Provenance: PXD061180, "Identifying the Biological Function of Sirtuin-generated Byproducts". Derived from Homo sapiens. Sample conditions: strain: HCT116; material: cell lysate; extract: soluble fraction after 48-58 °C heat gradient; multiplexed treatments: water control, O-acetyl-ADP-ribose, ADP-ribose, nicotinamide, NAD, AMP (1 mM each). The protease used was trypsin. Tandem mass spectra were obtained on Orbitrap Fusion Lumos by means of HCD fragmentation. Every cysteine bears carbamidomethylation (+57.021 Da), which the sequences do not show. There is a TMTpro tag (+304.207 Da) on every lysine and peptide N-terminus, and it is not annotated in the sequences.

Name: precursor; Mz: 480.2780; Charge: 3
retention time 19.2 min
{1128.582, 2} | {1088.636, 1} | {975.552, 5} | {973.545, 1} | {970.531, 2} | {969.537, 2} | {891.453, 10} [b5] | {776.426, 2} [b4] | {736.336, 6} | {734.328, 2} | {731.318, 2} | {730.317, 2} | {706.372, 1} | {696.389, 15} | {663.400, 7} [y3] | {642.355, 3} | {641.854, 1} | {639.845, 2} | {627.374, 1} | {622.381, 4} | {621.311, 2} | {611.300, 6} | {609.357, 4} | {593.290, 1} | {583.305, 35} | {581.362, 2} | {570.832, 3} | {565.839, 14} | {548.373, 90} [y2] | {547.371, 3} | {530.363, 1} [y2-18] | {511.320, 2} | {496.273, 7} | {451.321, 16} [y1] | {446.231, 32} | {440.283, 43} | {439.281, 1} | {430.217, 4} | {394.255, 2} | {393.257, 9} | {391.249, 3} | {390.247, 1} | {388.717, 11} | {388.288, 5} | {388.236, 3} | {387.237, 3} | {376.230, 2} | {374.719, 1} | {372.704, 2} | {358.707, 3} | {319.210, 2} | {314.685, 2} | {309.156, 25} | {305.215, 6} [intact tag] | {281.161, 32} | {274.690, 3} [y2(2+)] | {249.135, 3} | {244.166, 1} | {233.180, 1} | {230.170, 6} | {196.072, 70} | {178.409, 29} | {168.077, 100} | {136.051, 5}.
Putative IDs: {"TSPWDPK": "moderate"}
Neutral mass: 1437.812 Da